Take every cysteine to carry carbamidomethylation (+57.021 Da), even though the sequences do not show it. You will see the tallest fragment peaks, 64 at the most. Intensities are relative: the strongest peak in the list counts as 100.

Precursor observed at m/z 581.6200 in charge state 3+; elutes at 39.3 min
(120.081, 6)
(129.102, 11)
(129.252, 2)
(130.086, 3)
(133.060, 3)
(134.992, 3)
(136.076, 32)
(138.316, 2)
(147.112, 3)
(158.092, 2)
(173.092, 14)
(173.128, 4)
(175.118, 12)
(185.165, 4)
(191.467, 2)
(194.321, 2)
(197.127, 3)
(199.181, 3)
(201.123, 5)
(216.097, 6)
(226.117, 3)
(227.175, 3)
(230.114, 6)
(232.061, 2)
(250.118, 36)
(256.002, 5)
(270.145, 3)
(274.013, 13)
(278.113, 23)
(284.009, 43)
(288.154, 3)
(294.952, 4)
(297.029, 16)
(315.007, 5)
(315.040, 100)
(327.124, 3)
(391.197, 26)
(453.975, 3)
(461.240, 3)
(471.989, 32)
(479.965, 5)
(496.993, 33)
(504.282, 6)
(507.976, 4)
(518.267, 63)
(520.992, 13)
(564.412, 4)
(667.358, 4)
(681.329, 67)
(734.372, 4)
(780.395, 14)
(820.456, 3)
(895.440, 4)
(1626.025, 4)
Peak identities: y1 +R at 175.118 | y4 +SAQ at 461.240 | y5 +G at 518.267 | y6 +Y at 681.329 | y7 +V at 780.395 | b2 +NY at 278.113 | b3 +I at 391.197 | b4 +L at 504.282 | y1-NH3 at 158.092 | a2 at 250.118 | internal-IL-CO at 199.181 | internal-GSA at 216.097 | internal-IL at 227.175 | internal-QT at 230.114 | Y immonium at 136.076
Rank 1: NYILDQTN[Deamidated]VYGSAQR, probability 55%; NYILDQTNVYGSAQR picked at isotope +1, probability 25%; NYILDQ[Deamidated]TNVYGSAQR, probability 5%
From protein: Heterogeneous nuclear ribonucleoprotein U-like protein 1 (HNRNPUL1, Q9BUJ2) | Organism: Homo sapiens | Measured neutral mass: 1741.838 Da

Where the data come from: The sample was prepared from Homo sapiens. Protease for the digest: trypsin. Fragmentation mode: HCD.